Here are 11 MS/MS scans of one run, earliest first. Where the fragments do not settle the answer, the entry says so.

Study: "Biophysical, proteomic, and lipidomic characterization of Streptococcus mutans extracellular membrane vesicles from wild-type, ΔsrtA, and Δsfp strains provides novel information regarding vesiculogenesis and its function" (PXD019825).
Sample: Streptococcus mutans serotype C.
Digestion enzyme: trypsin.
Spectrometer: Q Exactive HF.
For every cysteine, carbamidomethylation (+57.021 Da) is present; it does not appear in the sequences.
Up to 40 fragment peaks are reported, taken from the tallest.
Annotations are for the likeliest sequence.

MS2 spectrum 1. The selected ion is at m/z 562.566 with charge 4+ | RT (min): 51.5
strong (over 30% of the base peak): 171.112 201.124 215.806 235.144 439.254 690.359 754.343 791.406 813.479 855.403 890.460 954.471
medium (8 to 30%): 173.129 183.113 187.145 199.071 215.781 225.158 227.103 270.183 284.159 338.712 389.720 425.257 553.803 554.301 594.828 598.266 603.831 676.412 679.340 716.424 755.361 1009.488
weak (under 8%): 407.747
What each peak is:
- y3^2, 187.145
- y6, 716.424
- y7, 813.479
- b7^2, 389.720
- b8^2, 439.254
- b11^2, 603.831
- b11-H2O^2, 594.828
Sequence: KRAVGHEVIDTLDPSQQIIK (probable, 90%)
Theoretical neutral mass: 2246.2383 Da | Matched intensity: 15% | Bonds covered: 6 of 19 | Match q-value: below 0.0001 | Taxon: Streptococcus mutans | Order not fixed by the main ion series: K1-E7, I9-T11, L12-D13, S15-Q17, I18-K20

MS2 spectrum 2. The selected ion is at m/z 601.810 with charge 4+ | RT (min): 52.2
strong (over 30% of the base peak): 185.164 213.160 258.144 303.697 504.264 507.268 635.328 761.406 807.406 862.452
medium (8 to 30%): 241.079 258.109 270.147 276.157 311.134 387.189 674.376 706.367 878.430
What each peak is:
- y2, 276.157
- y4, 504.264
- y6, 674.376
- y7, 761.406
- y8, 862.452
- y19^3, 706.367
- y2-H2O, 258.144
- y3-H2O, 387.189
- b3-H2O, 270.147
- internal QE, 258.109
Sequence: SSLTQDKQVQAQEVTSAVVEEK (probable, 90%)
Theoretical neutral mass: 2403.2129 Da | Matched intensity: 55% | Bonds covered: 6 of 21 | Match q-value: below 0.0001 | Order not fixed by the main ion series: S1-L3, T4-V14, A17-V18, V19-E20, E21-K22

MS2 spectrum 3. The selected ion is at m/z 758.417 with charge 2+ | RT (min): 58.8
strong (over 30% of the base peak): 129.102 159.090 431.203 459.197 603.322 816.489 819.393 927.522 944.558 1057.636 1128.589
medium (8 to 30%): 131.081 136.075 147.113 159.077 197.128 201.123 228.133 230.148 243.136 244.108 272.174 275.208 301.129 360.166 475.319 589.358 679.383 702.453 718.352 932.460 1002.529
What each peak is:
- y1, 147.113
- y2, 275.208
- y4, 475.319
- y5, 589.358
- y6, 702.453
- y7, 816.489
- y8, 944.558
- y9, 1057.636
- y12^2, 679.383
- b2, 159.077
- b5, 459.197
- y1-H2O, 129.102
- y8-NH3, 927.522
- a2, 131.081
- a5, 431.203
- internal SL, 201.123
- internal NL, 228.133
- internal GW, 244.108
- internal GGW, 301.129
- immonium W, 159.090
Sequence: ASGGWLQNLNSLKK (confident, 99%)
Theoretical neutral mass: 1514.8205 Da | Matched intensity: 72% | Bonds covered: 9 of 13 | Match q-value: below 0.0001 | Taxon: Streptococcus mutans | Order not fixed by the main ion series: A1-S2, G3-W5, S11-L12

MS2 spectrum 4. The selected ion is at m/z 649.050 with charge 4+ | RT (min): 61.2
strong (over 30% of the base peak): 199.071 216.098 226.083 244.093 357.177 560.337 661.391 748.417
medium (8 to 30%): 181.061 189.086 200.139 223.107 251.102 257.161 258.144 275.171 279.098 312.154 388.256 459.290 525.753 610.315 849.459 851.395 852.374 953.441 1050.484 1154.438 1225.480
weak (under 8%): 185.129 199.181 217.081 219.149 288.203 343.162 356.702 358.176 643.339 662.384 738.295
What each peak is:
- y2, 275.171
- y3, 388.256
- y4, 459.290
- y5, 560.337
- y6, 661.391
- y7, 748.417
- y8, 849.459
- b2, 244.093
- b3, 357.177
- y2-H2O, 257.161
- y2-NH3, 258.144
- b2-H2O, 226.083
- a2, 216.098
- internal IA, 185.129
- internal TS, 189.086
- internal SE-H2O, 199.071
- internal AK, 200.139
- internal SE, 217.081
- internal SY-CO, 223.107
- internal SY, 251.102
- internal YD, 279.098
Sequence: NEIASESYDEAKDEYTSTTALQK (probable, 90%)
Theoretical neutral mass: 2592.1715 Da | Matched intensity: 77% | Bonds covered: 9 of 22 | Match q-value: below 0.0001 | Taxon: Streptococcus mutans | Order not fixed by the main ion series: N1-E2, A4-Y15, Q22-K23

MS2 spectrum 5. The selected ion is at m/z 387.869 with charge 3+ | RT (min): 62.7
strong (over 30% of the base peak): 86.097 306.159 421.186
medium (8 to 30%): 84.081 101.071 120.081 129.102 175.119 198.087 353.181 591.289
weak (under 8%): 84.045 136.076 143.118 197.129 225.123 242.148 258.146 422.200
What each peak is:
- y1, 175.119
- y2, 306.159
- y3, 421.186
- y5, 591.289
- b2-H2O, 225.123
- b3-H2O, 353.181
- internal LQ, 242.148
- internal SLG, 258.146
- immonium E-H2O, 84.045
- immonium L/I, 86.097
- immonium Q, 101.071
Sequence: ELQSLGLDMR (probable, 90%)
Theoretical neutral mass: 1160.5860 Da | Matched intensity: 77% | Bonds covered: 4 of 9 | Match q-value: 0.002 | Taxon: Streptococcus mutans | Order not fixed by the main ion series: E1-L5, G6-L7

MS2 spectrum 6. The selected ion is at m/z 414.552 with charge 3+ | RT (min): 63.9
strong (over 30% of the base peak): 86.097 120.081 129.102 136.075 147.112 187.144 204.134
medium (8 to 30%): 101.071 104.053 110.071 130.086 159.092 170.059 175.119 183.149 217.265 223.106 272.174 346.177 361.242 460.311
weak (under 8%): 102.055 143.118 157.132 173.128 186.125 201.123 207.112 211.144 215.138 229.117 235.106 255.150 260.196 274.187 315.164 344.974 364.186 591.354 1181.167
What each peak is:
- y1, 147.112
- y2, 260.196
- y3, 361.242
- y4, 460.311
- y5, 591.354
- b2, 201.123
- b3, 364.186
- y1-H2O, 129.102
- y1-NH3, 130.086
- b3-H2O, 346.177
- a2, 173.128
- internal TL-CO, 187.144
- internal YA-CO, 207.112
- internal TL, 215.138
- internal YA, 235.106
- immonium L/I, 86.097
- immonium M, 104.053
- immonium Y, 136.075
Sequence: LSYATDMVTLK (confident, 99%)
Theoretical neutral mass: 1240.6373 Da | Matched intensity: 62% | Bonds covered: 7 of 10 | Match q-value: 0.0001 | Taxon: Streptococcus mutans | Order not fixed by the main ion series: L1-S2, A4-D6

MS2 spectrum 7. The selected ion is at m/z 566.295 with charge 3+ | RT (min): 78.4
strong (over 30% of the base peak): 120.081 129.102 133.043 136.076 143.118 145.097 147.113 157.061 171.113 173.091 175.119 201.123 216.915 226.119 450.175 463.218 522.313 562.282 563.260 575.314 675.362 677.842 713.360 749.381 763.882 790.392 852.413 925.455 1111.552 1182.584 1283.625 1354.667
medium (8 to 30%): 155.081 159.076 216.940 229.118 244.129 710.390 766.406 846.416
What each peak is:
- y1, 175.119
- y5, 575.314
- y12^2, 749.381
- b7, 846.416
- immonium F, 120.081
- immonium Y, 136.076
Sequence: AQDDRLFYLSEAIR (probable, 90%)
Theoretical neutral mass: 1695.8580 Da | Matched intensity: 20% | Bonds covered: 4 of 13 | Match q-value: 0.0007 | Taxon: Streptococcus mutans | Order not fixed by the main ion series: A1-Q2, D3-F7, Y8-L9, S10-I13

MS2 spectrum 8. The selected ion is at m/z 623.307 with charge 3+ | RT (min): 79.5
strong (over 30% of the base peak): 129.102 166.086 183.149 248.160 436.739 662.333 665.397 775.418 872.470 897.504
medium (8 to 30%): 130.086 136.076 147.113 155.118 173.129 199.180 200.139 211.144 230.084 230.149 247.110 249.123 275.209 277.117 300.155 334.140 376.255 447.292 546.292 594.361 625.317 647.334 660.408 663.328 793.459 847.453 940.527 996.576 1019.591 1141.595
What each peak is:
- y1, 147.113
- y2, 275.209
- y3, 376.255
- y4, 447.292
- y5, 594.361
- y6, 665.397
- y7, 793.459
- y8, 940.527
- y10, 1141.595
- b2, 247.110
- y1-H2O, 129.102
- y1-NH3, 130.086
- internal FEG, 334.140
Sequence: VM[+15.9949]FEGFSNFQAFATKK (confident, 99%)
Theoretical neutral mass: 1866.8975 Da | Matched intensity: 31% | Bonds covered: 10 of 15 | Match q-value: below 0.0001 | Order not fixed by the main ion series: V1-M2, F3-F6, S7-N8
Probable second peptide in the scan: LKQIEGLDVPLGELDTK/3 at m/z 623.35, with y2 248.160, y6 662.333, y7 775.418, y8 872.470, b8 897.504, b9 996.576

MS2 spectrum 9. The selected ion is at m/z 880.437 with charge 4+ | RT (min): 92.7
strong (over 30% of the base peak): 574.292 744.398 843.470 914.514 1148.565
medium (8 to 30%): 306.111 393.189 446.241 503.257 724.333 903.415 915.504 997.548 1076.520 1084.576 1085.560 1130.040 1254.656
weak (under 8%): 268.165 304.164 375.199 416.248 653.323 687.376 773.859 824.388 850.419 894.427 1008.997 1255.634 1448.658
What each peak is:
- y2, 304.164
- y3, 375.199
- y4, 503.257
- y5, 574.292
- y6, 687.376
- y7, 744.398
- y8, 843.470
- y9, 914.514
- y11, 1148.565
- b4, 393.189
- b14^2, 724.333
- b15^2, 773.859
- b16^2, 824.388
- b18^2, 903.415
- y11-CH4SO, 1084.576
- y22-NH3^2, 1085.560
- b18-H2O^2, 894.427
- internal GPL, 268.165
- internal SM[+15.9949]A, 306.111
Sequence: TPGHPEYGHTVGVDVTTGPLGQGISM[+15.9949]AVGLAQAER (probable, 90%)
Theoretical neutral mass: 3517.7260 Da | Matched intensity: 77% | Bonds covered: 14 of 34 | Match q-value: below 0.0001 | Order not fixed by the main ion series: T1-H4, P5-D14, T17-G18, P19-I24, S25-M26, E34-R35

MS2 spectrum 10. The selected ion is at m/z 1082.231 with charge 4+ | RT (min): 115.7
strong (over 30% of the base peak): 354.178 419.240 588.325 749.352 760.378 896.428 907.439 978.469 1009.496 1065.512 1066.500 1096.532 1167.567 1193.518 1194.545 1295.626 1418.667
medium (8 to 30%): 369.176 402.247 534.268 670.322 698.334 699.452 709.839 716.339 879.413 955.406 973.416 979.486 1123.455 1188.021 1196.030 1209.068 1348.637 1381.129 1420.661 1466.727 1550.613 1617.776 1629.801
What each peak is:
- y3, 402.247
- y4, 588.325
- y6, 760.378
- y7, 907.439
- y8, 978.469
- y9, 1065.512
- y12, 1418.667
- y12^2, 709.839
- y21^2, 1196.030
- b9, 1123.455
- b13-NH3, 1550.613
- internal PQQ, 354.178
- internal PAAE, 369.176
Sequence: QNFDFDLNESPEMPAAEPQQTQSSSEPQQSAFGDWNLR (possible, 60%)
Probable second peptide in the scan: VTSVEEAIEISNKSEYGLQASIFTNDFPR/3 at m/z 1082.21, with y3 419.240, y4 534.268, b7 716.339, y6 749.352, y7 896.428, y9 1096.532, y10 1167.567, y11 1295.626

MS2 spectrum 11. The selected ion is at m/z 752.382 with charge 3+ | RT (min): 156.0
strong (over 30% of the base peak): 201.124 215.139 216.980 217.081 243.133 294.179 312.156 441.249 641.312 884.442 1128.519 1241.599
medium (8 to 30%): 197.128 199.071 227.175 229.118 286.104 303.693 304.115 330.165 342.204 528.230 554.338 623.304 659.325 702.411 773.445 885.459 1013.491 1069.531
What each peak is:
- y2, 294.179
- y3, 441.249
- y4, 554.338
- y7, 884.442
- y8, 1013.491
- y9, 1128.519
- y10, 1241.599
- b2, 243.133
- b3, 330.165
- b6, 659.325
- b3-H2O, 312.156
- b5-H2O, 528.230
- b6-H2O, 641.312
- a2, 215.139
- internal SE-H2O, 199.071
- internal IS, 201.124
- internal SE, 217.081
- internal IL, 227.175
- internal LD, 229.118
- internal SES-H2O, 286.104
- internal SES, 304.115
- internal ILD, 342.204
Sequence: EISESILEILDENSEIFFK (confident, 99%)
Theoretical neutral mass: 2254.1257 Da | Matched intensity: 79% | Bonds covered: 10 of 18 | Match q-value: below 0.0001 | Taxon: Streptococcus mutans | Order not fixed by the main ion series: E1-I2, E4-I6, L7-I9, N13-E15, F18-K19